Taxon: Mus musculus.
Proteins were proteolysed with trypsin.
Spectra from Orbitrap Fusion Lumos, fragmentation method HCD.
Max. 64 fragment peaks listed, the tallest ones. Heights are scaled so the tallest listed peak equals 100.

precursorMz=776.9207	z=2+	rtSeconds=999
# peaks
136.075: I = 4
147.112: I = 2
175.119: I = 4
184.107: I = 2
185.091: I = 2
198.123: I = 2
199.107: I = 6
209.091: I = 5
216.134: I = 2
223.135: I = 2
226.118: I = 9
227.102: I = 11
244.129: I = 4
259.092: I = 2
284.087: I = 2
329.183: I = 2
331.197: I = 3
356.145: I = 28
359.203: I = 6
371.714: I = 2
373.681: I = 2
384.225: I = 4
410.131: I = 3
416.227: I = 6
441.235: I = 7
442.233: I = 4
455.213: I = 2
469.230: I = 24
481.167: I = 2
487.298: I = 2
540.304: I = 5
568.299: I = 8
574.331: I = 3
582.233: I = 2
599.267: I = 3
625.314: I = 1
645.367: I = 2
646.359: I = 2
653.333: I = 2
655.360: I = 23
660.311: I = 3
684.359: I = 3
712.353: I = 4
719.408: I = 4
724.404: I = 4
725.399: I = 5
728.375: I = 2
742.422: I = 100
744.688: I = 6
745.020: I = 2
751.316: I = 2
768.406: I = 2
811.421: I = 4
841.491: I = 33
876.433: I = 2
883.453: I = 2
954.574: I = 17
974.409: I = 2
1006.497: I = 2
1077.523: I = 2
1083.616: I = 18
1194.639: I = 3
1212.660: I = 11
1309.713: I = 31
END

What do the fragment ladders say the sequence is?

Precursor m/z 776.9207 at 2+ works out to 1551.827 Da neutral mass.

y ladder, starting at 19.018 for water plus a proton, read from the C-terminus:
y1 175.119: +156.101 = R
y3 359.203: +184.084 = tentatively P + S, order unknown
y4 487.298: +128.095 = K
y5 574.331: +87.033 = S
y6 645.367: +71.036 = A
y7 742.422: +97.055 = P
y8 841.491: +99.069 = V
y9 954.574: +113.083 = L/I
y10 1083.616: +129.042 = E
y11 1212.660: +129.044 = E
y12 1309.713: +97.053 = P
Subtract the last y ion from the whole peptide (MH+): 243.12 = tentatively D + K, or R + S, order unknown

b-ion series, N-terminus onward, starting at 1.007 (a proton):
b2 244.129: +243.122 = tentatively D + K, or R + S, order unknown
b? 599.267: +355.138 = residues left unassigned
b? 712.353: +113.086 = L/I
b? 811.421: +99.068 = V
b? 1194.639: +383.218 = residues left unassigned
Going from the last b ion to the whole peptide (MH+ minus water): 340.18 = residues left unassigned

That gives [243.122]PEELVPASK[184.084]R; these steps do not settle the rest. L = Leu or Ile.

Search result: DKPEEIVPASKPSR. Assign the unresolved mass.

- DK: calculated 243.122, observed 243.122
- PS: calculated 184.085, observed 184.084
Calculated mass 1551.826 Da; observed 1551.827 Da.

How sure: very high
Peak labels: 175.119 = y1; 359.203 = y3; 487.298 = y4; 574.331 = y5; 645.367 = y6; 742.422 = y7; 371.714 = y7(2+); 841.491 = y8; 954.574 = y9; 1083.616 = y10; 1212.660 = y11; 1309.713 = y12; 655.360 = y12(2+); 719.408 = y13(2+); 244.129 = b2; 599.267 = b5; 712.353 = b6; 811.421 = b7; 1194.639 = b11; 724.404 = y7-H2O; 725.399 = y7-NH3; 226.118 = b2-H2O; 227.102 = b2-NH3; 216.134 = a2; 684.359 = a6; 768.406 = p-NH3(2+); 185.091 = PS internal; 259.092 = EE internal; 356.145 = PEE internal; 384.225 = PASK internal; 469.230 = PEEI internal; 568.299 = PEEIV internal